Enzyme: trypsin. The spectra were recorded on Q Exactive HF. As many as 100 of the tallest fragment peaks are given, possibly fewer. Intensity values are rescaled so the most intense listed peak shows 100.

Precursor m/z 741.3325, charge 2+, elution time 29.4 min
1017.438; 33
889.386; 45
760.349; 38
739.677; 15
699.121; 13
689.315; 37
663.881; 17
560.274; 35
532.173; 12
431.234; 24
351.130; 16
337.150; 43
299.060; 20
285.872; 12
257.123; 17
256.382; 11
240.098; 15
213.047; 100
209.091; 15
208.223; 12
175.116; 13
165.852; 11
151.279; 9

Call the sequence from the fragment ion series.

Precursor at m/z 741.3325 and 2+, hence neutral mass 1480.650 Da.

Here is the y series, read from the C-terminus and starting from water plus a proton (19.018):
y1 175.116: +156.098 = R
y3 431.234: +256.118 = perhaps Q + Q
y4 560.274: +129.040 = E
y5 689.315: +129.041 = E
y6 760.349: +71.034 = A
y7 889.386: +129.037 = E
y8 1017.438: +128.052 = Q
End of the y ladder to MH+: 464.22 = a gap that this step does not resolve

With a proton (1.007) as the starting point, the b ladder from the N-terminus reads:
b2 209.091: +208.084 = a gap that may be A + H (this step gives no order)
b3 337.150: +128.059 = Q

Across the two ladders, b 337.150 to the complement of y 1017.438: 128.08 = Q

Sequence with mass gaps: [208.084]QQQEAEE[256.118]R.

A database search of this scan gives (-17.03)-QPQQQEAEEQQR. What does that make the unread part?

208.084 Da is (-17.03)-QP, whose residues add up to 208.085.
256.118 Da is QQ, whose residues add up to 256.117.
The whole peptide comes to 1480.654 Da, against 1480.650 measured.

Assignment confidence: 99%
Explained peaks:
y1 175.116
b2 209.091
int QQ 257.123
b3 337.150
y3 431.234
y4 560.274
y5 689.315
y6 760.349
y7 889.386
y8 1017.438